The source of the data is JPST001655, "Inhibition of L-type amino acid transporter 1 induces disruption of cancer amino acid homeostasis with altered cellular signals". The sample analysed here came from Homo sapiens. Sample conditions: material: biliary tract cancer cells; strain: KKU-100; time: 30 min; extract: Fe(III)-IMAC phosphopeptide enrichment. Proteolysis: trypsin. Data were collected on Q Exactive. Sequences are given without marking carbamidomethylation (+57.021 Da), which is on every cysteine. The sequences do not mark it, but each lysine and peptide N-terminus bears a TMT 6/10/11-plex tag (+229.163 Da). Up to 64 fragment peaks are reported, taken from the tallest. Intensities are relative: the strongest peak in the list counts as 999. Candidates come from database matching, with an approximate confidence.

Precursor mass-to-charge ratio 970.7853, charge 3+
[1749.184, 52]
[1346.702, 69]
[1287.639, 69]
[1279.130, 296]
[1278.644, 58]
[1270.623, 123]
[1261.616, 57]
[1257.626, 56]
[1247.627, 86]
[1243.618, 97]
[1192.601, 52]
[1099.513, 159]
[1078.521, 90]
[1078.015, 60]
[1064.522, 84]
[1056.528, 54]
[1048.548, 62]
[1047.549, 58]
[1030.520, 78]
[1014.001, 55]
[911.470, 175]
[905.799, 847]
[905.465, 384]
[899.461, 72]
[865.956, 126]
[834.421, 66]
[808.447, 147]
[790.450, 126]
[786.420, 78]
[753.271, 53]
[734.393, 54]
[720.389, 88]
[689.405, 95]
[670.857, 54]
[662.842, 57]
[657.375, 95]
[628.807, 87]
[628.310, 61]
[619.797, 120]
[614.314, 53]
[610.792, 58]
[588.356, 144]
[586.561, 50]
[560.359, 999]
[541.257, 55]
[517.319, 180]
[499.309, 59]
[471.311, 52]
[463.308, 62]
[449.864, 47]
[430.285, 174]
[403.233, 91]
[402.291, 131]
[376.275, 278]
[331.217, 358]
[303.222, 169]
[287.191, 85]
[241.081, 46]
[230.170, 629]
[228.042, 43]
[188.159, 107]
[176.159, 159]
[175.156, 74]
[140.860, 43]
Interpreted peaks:
mz,ion
376.275,y1
463.308,y2
560.359,y3
689.405,y4
790.450,y5
1047.549,y7
1247.627,y9
1346.702,y10
808.447,y12 2+
865.956,y13 2+
331.217,b1
430.285,b2
517.319,b3
588.356,b4
1030.520,y7-NH3
499.309,b3-H2O
657.375,b5-H3PO4
786.420,b6-H3PO4
303.222,a1
402.291,a2
230.170,whole tag
1048.548,y7 isotope
Rank 1: TVSAS[Phospho]ES[Phospho]EDRLVAEQETEPSK
Confidence in the match: very high, 99%
Mods: phosphorylation on S5 and phosphorylation on S7
Explained intensity: 49%
Bond coverage: 14 of 20
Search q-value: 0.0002
Protein's organism: Homo sapiens
Precursor neutral mass: 2909.334 Da
Order taken from the database: S5-E8, R10-L11, A13-E14, Q15-E16